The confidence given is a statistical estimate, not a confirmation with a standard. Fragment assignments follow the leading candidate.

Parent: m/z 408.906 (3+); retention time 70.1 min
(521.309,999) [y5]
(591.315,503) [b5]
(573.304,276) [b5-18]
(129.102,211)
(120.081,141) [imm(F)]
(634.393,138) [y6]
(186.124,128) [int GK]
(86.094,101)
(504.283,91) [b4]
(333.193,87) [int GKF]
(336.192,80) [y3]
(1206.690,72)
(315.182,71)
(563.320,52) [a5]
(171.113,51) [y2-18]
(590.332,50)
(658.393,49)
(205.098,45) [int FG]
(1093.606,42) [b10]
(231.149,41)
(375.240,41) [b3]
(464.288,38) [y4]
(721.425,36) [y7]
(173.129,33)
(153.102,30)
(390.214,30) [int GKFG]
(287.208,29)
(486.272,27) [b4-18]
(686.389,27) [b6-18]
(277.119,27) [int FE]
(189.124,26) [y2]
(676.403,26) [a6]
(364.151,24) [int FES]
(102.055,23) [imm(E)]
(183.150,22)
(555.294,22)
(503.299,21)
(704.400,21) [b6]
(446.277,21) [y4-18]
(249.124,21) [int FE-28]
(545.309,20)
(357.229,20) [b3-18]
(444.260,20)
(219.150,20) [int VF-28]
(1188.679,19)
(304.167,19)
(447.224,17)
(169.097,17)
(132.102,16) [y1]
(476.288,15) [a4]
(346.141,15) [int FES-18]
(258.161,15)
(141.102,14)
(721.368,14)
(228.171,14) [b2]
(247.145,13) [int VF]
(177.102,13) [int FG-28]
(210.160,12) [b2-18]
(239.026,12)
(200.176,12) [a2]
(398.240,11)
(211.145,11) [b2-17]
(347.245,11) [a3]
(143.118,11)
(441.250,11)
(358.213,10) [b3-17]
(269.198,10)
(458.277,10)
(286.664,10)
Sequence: KVFESIGKFGL
Estimated confidence: near certain, 99%
Formula: C59H93N13O15; Share of listed intensity explained: 77%; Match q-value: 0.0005; Species: Homo sapiens; Precursor neutral mass: 1223.696 Da

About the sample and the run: The origin of the sample is Homo sapiens. Recorded for this sample: run type: fraction series; strain: SK-N-MC expressing HLA-A*02:01; material: cells; health: Ewing sarcoma; treatment: untreated; extract: HLA class I peptides (bb7.2 immunoprecipitation); fraction: 8. The peptides were not produced by a protease digestion step. Acquisition was done on Orbitrap Fusion.